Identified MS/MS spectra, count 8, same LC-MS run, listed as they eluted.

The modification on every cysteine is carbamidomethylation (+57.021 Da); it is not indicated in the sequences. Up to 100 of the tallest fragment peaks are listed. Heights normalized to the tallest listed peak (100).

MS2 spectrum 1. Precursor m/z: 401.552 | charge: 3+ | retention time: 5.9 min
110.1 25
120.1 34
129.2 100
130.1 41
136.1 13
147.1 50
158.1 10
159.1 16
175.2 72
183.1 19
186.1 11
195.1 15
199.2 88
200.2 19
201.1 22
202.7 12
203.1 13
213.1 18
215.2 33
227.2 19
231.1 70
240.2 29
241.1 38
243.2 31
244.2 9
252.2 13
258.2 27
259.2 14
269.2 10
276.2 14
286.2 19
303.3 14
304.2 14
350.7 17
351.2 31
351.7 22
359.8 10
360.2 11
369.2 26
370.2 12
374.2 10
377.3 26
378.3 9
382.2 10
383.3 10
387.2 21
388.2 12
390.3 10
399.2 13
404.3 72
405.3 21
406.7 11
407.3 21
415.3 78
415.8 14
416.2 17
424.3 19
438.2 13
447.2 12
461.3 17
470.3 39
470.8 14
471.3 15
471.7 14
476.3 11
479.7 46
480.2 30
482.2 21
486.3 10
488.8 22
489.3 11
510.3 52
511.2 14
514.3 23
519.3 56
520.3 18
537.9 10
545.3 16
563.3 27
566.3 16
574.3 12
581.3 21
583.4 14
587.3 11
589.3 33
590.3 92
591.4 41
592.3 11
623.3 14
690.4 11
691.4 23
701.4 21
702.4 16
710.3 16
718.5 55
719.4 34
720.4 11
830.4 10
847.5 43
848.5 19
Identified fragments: 175.2 (y1), 303.3 (y2), 404.3 (y3), 519.3 (y4), 590.3 (y5), 718.5 (y6), 359.8 (y6²⁺), 847.5 (y7), 424.3 (y7²⁺), 488.8 (y8²⁺), 545.3 (y9²⁺), 227.2 (b2), 158.1 (y1-NH3), 286.2 (y2-NH3), 199.2 (a2), 405.3 (y3+i), 520.3 (y4+i), 591.4 (y5+i), 719.4 (y6+i), 848.5 (y7+i)
Possible peptides:
#1 LLEEQADTKR [99%]
Elemental formula: C50H87N15O19
Theoretical neutral mass: 1201.6303 Da
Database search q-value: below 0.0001

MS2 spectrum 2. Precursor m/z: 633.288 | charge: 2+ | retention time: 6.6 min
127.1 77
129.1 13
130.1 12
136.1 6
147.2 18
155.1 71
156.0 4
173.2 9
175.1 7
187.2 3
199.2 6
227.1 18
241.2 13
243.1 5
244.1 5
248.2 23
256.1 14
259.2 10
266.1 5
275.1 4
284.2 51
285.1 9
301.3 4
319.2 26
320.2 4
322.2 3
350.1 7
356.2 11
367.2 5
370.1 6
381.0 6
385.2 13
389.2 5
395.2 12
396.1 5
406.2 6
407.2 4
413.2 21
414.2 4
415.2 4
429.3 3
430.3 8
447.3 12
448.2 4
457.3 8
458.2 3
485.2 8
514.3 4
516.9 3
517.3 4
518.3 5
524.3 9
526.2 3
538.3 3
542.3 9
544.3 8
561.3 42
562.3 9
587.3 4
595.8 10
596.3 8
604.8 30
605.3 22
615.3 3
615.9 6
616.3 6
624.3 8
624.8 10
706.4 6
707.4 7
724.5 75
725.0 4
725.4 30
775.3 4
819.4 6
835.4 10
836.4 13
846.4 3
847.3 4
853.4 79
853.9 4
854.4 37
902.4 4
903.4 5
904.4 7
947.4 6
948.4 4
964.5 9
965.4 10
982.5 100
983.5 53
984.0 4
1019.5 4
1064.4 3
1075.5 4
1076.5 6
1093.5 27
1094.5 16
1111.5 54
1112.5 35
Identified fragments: 147.2 (y1), 248.2 (y2), 319.2 (y3), 447.3 (y4), 561.3 (y5), 724.5 (y6), 853.4 (y7), 982.5 (y8), 1111.5 (y9), 604.8 (y10²⁺), 155.1 (b2), 284.2 (b3), 413.2 (b4), 542.3 (b5), 819.4 (b7), 947.4 (b8), 129.1 (y1-H2O), 301.3 (y3-H2O), 429.3 (y4-H2O), 430.3 (y4-NH3), 544.3 (y5-NH3), 706.4 (y6-H2O), 707.4 (y6-NH3), 835.4 (y7-H2O), 836.4 (y7-NH3), 964.5 (y8-H2O), 965.4 (y8-NH3), 1093.5 (y9-H2O), 595.8 (y10-H2O²⁺), 266.1 (b3-H2O), 395.2 (b4-H2O), 524.3 (b5-H2O), 127.1 (a2), 256.1 (a3), 385.2 (a4), 514.3 (a5), 136.1 (imm(Y)), 414.2 (b4+i), 448.2 (y4+i), 562.3 (y5+i), 948.4 (b8+i), 983.5 (y8+i), 1112.5 (y9+i)
Possible peptides:
#1 GPEEEYNQATK [99%]
Elemental formula: C53H80N14O22
Theoretical neutral mass: 1264.5572 Da
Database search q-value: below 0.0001

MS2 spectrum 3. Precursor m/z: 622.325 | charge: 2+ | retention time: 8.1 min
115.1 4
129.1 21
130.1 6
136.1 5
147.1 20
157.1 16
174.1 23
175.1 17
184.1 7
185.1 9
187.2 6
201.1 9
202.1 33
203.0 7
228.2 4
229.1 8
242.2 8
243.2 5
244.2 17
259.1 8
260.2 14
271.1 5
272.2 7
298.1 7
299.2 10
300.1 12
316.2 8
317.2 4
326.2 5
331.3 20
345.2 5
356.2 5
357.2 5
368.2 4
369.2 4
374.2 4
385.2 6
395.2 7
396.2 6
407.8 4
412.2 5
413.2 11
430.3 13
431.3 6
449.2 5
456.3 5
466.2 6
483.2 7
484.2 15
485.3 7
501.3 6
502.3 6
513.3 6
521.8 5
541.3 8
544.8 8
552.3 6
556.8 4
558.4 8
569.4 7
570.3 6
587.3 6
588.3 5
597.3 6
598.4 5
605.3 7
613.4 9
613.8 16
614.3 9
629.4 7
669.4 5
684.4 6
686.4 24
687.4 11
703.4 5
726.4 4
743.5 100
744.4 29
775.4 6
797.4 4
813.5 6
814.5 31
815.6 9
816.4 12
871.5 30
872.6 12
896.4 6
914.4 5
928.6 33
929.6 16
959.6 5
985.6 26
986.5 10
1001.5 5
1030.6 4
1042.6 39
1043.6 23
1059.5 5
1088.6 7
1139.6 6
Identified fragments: 147.1 (y1), 260.2 (y2), 331.3 (y3), 558.4 (y5), 629.4 (y6), 686.4 (y7), 743.5 (y8), 814.5 (y9), 871.5 (y10), 928.6 (y11), 985.6 (y12), 1042.6 (y13), 521.8 (y13²⁺), 202.1 (b2), 259.1 (b3), 316.2 (b4), 501.3 (b7), 129.1 (y1-H2O), 726.4 (y8-NH3), 184.1 (b2-H2O), 185.1 (b2-NH3), 242.2 (b3-NH3), 298.1 (b4-H2O), 299.2 (b4-NH3), 356.2 (b5-NH3), 412.2 (b6-H2O), 413.2 (b6-NH3), 483.2 (b7-H2O), 484.2 (b7-NH3), 597.3 (b9-H2O), 797.4 (b11-NH3), 896.4 (b12-NH3), 174.1 (a2), 345.2 (a5), 587.3 (a9), 430.3 (y4 or b6), 541.3 (b8-NH3 or y5-NH3), 613.4 (parent-H2O²⁺), 687.4 (y7+i), 744.4 (y8+i), 815.6 (y9+i), 872.6 (y10+i), 929.6 (y11+i), 986.5 (y12+i), 1043.6 (y13+i)
Possible peptides:
#1 NSGGGGAGGAQVALK [99%]
Elemental formula: C50H86N18O19
Theoretical neutral mass: 1242.6317 Da
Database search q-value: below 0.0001

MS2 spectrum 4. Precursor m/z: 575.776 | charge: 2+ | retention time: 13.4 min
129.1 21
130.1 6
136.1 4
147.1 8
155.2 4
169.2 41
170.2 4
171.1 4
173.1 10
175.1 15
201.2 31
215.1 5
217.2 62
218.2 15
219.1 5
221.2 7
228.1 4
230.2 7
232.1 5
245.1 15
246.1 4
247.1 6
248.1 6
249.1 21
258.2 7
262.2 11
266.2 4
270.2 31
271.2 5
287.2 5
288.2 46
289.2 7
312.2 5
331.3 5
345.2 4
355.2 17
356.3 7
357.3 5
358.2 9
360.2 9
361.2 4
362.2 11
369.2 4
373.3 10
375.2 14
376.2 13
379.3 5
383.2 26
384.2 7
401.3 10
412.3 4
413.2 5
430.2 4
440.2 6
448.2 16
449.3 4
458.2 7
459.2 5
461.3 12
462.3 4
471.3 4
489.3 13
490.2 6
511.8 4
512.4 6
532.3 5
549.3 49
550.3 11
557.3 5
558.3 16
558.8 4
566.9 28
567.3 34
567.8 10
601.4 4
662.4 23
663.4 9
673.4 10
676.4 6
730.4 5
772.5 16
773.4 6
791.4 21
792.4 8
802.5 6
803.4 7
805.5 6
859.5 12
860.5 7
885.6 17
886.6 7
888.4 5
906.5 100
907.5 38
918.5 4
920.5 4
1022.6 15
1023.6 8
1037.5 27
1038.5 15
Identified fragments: 175.1 (y1), 262.2 (y2), 448.2 (y4), 549.3 (y5), 662.4 (y6), 791.4 (y7), 906.5 (y8), 1037.5 (y9), 245.1 (b2), 360.2 (b3), 489.3 (b4), 373.3 (y3-H2O), 430.2 (y4-H2O), 532.3 (y5-NH3), 888.4 (y8-H2O), 471.3 (b4-H2O), 217.2 (a2), 461.3 (a4), 566.9 (parent-H2O²⁺), 449.3 (y4+i), 490.2 (b4+i), 550.3 (y5+i), 663.4 (y6+i), 792.4 (y7+i), 907.5 (y8+i), 1038.5 (y9+i)
Possible peptides:
#1 IMDEITGESR [99%]
Elemental formula: C46H79N13O19S
Theoretical neutral mass: 1149.5336 Da
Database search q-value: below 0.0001

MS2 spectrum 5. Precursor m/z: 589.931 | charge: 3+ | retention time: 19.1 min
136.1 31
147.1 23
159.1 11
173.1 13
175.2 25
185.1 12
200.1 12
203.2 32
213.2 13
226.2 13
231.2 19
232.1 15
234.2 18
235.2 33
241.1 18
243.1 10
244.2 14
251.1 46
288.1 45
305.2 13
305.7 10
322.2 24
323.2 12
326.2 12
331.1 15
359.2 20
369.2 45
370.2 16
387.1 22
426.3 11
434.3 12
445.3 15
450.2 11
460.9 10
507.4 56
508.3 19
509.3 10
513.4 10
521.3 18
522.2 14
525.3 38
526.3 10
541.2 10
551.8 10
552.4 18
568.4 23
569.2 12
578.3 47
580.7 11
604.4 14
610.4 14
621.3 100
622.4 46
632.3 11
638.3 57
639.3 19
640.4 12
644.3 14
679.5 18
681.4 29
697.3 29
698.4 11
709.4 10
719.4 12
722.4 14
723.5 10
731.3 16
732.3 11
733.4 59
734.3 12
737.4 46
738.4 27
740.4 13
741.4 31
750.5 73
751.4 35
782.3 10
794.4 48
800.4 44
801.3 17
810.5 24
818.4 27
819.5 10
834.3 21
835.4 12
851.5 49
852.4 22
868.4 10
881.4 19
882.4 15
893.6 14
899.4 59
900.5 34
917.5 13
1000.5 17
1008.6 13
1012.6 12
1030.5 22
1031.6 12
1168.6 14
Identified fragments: 175.2 (y1), 322.2 (y2), 450.2 (y3), 507.4 (y4), 621.3 (y5), 750.5 (y6), 851.5 (y7), 426.3 (y7²⁺), 513.4 (b4), 644.3 (b5), 731.3 (b6), 818.4 (b7), 917.5 (b8), 604.4 (y5-NH3), 251.1 (a2), 136.1 (imm(Y)), 508.3 (y4+i), 622.4 (y5+i), 751.4 (y6+i), 819.5 (b7+i), 852.4 (y7+i)
Possible peptides:
#1 DYPHMSSVTENGQFR [99%]
Elemental formula: C75H110N22O26S
Theoretical neutral mass: 1766.7682 Da
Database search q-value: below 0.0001

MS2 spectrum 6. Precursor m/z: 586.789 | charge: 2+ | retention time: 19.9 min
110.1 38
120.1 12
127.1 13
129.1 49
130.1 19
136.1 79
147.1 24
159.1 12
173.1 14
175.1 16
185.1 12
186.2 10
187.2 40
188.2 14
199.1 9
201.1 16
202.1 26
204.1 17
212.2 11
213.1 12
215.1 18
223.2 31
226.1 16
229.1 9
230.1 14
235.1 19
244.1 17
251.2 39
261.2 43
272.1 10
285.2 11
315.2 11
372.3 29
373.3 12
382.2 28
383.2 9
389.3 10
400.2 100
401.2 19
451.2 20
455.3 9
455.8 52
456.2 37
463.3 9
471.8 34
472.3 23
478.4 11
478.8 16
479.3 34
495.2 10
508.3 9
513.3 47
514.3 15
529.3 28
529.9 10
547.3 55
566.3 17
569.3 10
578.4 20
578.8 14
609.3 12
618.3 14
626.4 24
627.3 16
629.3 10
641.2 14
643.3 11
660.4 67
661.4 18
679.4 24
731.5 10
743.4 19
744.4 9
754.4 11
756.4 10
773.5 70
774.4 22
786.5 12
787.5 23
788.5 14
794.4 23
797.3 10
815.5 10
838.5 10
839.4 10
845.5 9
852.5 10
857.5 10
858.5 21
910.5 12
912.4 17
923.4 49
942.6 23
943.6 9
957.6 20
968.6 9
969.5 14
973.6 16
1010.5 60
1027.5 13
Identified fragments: 147.1 (y1), 261.2 (y2), 547.3 (y5), 660.4 (y6), 773.5 (y7), 910.5 (y8), 455.8 (y8²⁺), 400.2 (b3), 513.3 (b4), 626.4 (b5), 797.3 (b7), 912.4 (b8), 129.1 (y1-H2O), 244.1 (y2-NH3), 643.3 (y6-NH3), 756.4 (y7-NH3), 382.2 (b3-H2O), 495.2 (b4-H2O), 235.1 (a2), 372.3 (a3), 529.3 (y9²⁺ or y5-H2O), 110.1 (imm(H)), 120.1 (imm(F)), 383.2 (b3-H2O+i), 401.2 (b3+i), 514.3 (b4+i), 661.4 (y6+i), 774.4 (y7+i)
Possible peptides:
#1 DFHLLGNDNK [99%]
Elemental formula: C51H77N15O17
Theoretical neutral mass: 1171.5622 Da
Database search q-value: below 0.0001

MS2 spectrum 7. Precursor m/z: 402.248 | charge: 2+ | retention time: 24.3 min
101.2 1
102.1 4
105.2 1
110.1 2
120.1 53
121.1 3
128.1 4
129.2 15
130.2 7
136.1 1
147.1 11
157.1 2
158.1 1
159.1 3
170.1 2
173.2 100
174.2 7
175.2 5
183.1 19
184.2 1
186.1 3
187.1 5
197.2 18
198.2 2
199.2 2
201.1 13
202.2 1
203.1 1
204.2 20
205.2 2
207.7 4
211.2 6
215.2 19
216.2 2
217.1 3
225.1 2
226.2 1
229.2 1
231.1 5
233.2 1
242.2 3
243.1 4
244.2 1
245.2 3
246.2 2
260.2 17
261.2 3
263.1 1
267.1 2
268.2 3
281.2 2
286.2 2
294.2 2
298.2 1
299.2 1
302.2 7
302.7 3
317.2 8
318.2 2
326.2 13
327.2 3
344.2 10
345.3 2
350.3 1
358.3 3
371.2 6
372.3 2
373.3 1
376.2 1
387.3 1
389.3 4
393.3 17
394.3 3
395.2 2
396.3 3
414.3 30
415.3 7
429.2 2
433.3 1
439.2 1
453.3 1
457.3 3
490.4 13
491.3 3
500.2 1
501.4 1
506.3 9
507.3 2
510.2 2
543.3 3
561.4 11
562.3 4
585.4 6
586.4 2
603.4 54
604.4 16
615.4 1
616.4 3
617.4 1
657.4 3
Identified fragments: 147.1 (y1), 260.2 (y2), 389.3 (y3), 490.4 (y4), 603.4 (y5), 201.1 (b2), 657.4 (b6), 129.2 (y1-H2O), 242.2 (y2-H2O), 371.2 (y3-H2O), 585.4 (y5-H2O), 183.1 (b2-H2O), 173.2 (a2), 393.3 (parent-H2O²⁺), 491.3 (y4+i), 604.4 (y5+i)
Possible peptides:
#1 SILTELK [99%]
Elemental formula: C36H66N8O12
Theoretical neutral mass: 802.4800 Da
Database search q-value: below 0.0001

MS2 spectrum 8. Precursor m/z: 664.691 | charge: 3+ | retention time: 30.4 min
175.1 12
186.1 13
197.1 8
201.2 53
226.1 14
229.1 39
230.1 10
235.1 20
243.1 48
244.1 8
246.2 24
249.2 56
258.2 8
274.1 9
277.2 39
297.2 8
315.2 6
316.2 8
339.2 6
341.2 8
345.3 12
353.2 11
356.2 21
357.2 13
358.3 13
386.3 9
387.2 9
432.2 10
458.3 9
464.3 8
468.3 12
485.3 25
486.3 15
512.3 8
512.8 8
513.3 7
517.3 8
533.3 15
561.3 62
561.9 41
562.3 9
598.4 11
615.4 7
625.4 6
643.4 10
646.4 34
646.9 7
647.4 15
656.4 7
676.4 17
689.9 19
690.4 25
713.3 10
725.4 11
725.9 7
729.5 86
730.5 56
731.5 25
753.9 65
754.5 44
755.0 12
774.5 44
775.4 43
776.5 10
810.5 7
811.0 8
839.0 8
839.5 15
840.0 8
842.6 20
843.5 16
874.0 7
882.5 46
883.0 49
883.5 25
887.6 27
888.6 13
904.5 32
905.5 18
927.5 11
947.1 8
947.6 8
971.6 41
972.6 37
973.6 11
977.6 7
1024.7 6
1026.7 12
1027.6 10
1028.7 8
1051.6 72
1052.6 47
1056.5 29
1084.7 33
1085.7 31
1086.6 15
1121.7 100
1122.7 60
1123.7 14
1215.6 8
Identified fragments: 175.1 (y1), 274.1 (y2), 345.3 (y3), 517.3 (y5), 774.5 (y8), 887.6 (y9), 1024.7 (y10), 512.8 (y10²⁺), 1121.7 (y11), 561.3 (y11²⁺), 646.4 (y13²⁺), 689.9 (y14²⁺), 725.4 (y15²⁺), 753.9 (y16²⁺), 810.5 (y17²⁺), 839.0 (y18²⁺), 882.5 (y19²⁺), 947.1 (y20²⁺), 229.1 (b2), 316.2 (b3), 468.3 (b5-H2O), 201.2 (a2), 458.3 (a5), 888.6 (y9+i), 1122.7 (y11+i)
Possible peptides:
#1 VESGLGASGIPHIGSLGDAVR [99%]
Elemental formula: C85H142N26O29
Theoretical neutral mass: 1991.0436 Da
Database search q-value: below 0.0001

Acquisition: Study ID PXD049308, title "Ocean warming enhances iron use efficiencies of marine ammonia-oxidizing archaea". Sample source (organism): Nitrosopumilus maritimus SCM1. Experimental condition: strain: SCM1; material: whole cells; medium: trace metal clean medium with 1 mM ammonia. Enzyme: trypsin. Measured on Orbitrap Fusion. Low-resolution MS/MS; allow 0.5 m/z on fragment masses.